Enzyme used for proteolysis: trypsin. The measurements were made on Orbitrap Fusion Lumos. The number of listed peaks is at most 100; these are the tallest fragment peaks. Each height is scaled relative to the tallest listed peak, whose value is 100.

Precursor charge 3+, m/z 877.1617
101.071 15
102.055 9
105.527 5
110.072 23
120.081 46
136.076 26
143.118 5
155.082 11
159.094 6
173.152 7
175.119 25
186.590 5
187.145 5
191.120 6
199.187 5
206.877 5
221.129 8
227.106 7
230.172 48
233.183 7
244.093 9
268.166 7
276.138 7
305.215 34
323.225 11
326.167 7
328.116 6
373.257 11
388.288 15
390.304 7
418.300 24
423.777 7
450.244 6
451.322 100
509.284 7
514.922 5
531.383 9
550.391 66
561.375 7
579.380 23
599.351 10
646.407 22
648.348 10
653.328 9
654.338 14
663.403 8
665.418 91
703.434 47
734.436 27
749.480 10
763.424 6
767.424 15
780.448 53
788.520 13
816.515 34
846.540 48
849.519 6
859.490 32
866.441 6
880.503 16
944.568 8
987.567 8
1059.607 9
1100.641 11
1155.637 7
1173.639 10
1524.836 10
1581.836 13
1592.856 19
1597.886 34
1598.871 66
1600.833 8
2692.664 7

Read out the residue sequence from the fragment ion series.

The precursor appears at m/z 877.1617 with charge 3+; its neutral mass is 2628.463 Da.

y series, read from the C-terminus, starting from water plus a proton (19.018):
y1 451.322: +432.304 = K(+304.21)
y2 579.380: +128.058 = Q
y4 749.480: +170.100 = tentatively A + V, or G + L/I, order unknown
y5 846.540: +97.060 = P
From the last y ion to the intact peptide (MH+): 1782.93 = a gap, not read here

b series, read from the N-terminus, starting from a proton (1.007):
b1 418.300: +417.293 = L/I with the terminal +304.21
b2 531.383: +113.083 = L/I
b3 646.407: +115.024 = D
b4 703.434: +57.027 = G
b5 816.515: +113.081 = L/I
b6 944.568: +128.053 = Q
b7 1059.607: +115.039 = D
b8 1173.639: +114.032 = N

Given the precursor mass, the b ion at 1173.639 and the y ion at 846.540 break bonds that are 610.30 apart: a gap, not read here

So far the sequence reads (+304.21)-LLDGLQDN{610.30}P{170.100}QK(+304.21), with masses in place of the unread parts. L = Leu or Ile.

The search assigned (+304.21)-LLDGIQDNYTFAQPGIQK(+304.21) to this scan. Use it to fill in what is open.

- YTFAQ: calculated 610.275, observed 610.30
- GI: calculated 170.106, observed 170.100
Peptide mass: 2628.441 Da (calculated).

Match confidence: near certain
Fragment ions:
101.071,Imm-Q
120.081,Imm-F
136.076,Imm-Y
268.166,internal-PGI
305.215,cleaved tag
390.304,a1+
418.300,b1+
423.777,y5++
451.322,y1+
531.383,b2+
579.380,y2+
646.407,b3+
703.434,b4+
749.480,y4+
788.520,a5+
816.515,b5+
846.540,y5+
944.568,b6+
1059.607,b7+
1155.637,b8-H2O+
1173.639,b8+
Likely co-fragmented peptide: (+304.21)-GYELLFQPEVVR, 2+, precursor 877.50. Ions: y1+ 175.119, y3+ 373.257, y5+ 599.351, b4+ 767.424, y8+ 987.567